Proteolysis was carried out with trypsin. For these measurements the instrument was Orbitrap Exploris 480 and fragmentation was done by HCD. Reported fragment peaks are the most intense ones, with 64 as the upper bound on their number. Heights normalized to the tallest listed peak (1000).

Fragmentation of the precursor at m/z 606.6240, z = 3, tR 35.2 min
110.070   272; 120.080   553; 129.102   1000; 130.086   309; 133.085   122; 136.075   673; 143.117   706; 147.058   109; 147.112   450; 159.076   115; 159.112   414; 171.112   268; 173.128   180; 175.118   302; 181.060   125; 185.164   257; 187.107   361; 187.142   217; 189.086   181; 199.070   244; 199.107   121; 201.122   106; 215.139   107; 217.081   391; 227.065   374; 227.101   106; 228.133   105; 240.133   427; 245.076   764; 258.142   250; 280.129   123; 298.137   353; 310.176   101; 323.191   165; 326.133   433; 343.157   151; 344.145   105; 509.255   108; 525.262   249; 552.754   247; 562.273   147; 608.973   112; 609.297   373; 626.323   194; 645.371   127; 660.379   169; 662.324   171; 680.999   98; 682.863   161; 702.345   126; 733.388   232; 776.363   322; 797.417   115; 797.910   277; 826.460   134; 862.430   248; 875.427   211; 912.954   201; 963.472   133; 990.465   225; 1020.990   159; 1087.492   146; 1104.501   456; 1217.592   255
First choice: EDVASVINDVNHTNYK - 99%
Mods: none | Molecular formula: C77H120N22O29 | Theoretical neutral mass: 1816.8592 Da | Bonds covered: 12 of 15 | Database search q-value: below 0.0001 | Neutral mass: 1816.850 Da | Residues the ladder does not order: E1-D2, S5-V6, T13-N14
Ions assigned: imm H (110.070), y1-H2O (129.102), y1-NH3 (130.086), imm Y (136.075), int. VA-CO (143.117), y1 (147.112), int. AS (159.076), int. SV-CO (159.112), int. VA (171.112), int. SV (187.107), a2 (217.081), b2-H2O (227.065), int. IN (228.133), int. VAS-H2O (240.133), b2 (245.076), int. VAS (258.142), y2 (310.176), b3-H2O (326.133), int. IND (343.157), b3 (344.145), y4 (525.262), y9++ (552.754), y10++ (609.297), y5 (662.324), y12++ (702.345), y6 (776.363), y7 (875.427), y8 (990.465), y9 (1104.501), y10 (1217.592)